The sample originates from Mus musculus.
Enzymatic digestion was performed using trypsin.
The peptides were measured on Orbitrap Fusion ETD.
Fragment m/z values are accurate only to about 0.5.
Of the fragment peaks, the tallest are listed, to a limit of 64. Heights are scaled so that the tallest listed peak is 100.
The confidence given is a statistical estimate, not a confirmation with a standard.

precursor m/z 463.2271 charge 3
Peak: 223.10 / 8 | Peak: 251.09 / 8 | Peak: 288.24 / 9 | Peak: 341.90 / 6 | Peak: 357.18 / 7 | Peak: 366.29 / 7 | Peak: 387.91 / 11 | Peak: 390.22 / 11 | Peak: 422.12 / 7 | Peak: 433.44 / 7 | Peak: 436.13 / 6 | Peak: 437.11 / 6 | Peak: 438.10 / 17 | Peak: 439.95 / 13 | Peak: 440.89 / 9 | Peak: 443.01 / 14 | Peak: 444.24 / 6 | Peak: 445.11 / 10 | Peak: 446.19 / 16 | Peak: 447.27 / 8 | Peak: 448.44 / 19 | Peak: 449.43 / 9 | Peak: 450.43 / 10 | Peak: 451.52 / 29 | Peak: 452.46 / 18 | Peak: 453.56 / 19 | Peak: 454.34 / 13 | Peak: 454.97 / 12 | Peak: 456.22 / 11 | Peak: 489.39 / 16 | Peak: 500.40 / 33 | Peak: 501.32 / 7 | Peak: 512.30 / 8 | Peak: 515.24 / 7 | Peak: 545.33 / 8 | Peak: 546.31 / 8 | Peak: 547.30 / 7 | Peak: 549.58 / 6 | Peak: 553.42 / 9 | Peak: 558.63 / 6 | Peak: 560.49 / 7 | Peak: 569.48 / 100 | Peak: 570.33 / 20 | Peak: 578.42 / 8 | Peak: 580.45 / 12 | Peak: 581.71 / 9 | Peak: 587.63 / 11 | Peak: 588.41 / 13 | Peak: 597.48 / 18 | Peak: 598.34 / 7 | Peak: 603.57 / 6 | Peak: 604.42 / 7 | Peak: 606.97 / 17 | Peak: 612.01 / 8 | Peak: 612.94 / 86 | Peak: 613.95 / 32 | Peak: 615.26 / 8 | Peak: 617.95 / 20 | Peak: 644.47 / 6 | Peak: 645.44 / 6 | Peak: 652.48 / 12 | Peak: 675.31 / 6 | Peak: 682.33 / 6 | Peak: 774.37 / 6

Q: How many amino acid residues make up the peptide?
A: The peptide is 11 residues long.

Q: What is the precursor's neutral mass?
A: Mass (neutral) 1386.659 Da, computed as (m/z − 1.00728) × 3.

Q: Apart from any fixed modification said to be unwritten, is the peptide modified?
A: Yes, namely carbamidomethylation on C3.

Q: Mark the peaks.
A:
* 288.24 = y2 +LR
* 545.33 = y4 +KE
* 366.29 = y6++ +GE
* 439.95 = y7++ +F
* 489.39 = y8++ +V
* 569.48 = y9++ +C(cam)
* 612.94 = y10++ +S
* 251.09 = b2 +YS
* 223.10 = a2

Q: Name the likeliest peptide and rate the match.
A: {"YSC(cam)VFGEKELR": "very high"}

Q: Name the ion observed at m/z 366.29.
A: Peak at m/z 366.29, assigned y6++: the last 6 residues (GEKELR), charge 2+.

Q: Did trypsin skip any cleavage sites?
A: 1, after K8.